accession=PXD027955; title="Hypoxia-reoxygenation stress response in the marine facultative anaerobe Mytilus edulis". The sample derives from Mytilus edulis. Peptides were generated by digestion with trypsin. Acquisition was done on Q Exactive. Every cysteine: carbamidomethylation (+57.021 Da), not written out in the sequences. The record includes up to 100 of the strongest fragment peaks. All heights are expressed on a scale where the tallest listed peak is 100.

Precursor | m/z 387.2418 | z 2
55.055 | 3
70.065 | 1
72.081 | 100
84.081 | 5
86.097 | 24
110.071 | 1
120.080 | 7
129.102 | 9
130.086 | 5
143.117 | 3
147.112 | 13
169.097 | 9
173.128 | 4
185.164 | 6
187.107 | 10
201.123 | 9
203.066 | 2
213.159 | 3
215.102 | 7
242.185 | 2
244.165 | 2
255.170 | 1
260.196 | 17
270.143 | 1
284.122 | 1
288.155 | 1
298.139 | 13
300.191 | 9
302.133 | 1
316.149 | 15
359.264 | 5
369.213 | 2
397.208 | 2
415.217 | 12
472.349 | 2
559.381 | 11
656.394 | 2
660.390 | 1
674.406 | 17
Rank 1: VDSLVIK
Estimated confidence: near certain
Theoretical neutral mass: 772.4695 Da
Precursor mass error: -0.5 ppm
Intensity explained: 91%
Cleavages seen: 6 of 6
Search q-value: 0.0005
Precursor neutral mass: 772.469 Da
Matched peaks: 72.081 -> Imm-V, 84.081 -> Imm-K-NH3, 86.097 -> Imm-L/I, 129.102 -> y1-H2O, 130.086 -> y1-NH3, 147.112 -> y1, 173.128 -> internal-SL-CO, 185.164 -> internal-LV-CO, 187.107 -> a2, 201.123 -> internal-SL, 203.066 -> internal-DS, 213.159 -> internal-LV, 215.102 -> b2, 242.185 -> y2-H2O, 260.196 -> y2, 284.122 -> b3-H2O, 298.139 -> internal-DSL-H2O, 300.191 -> internal-SLV, 302.133 -> b3, 316.149 -> internal-DSL, 359.264 -> y3, 397.208 -> b4-H2O, 415.217 -> b4, 472.349 -> y4, 559.381 -> y5, 656.394 -> y6-H2O, 674.406 -> y6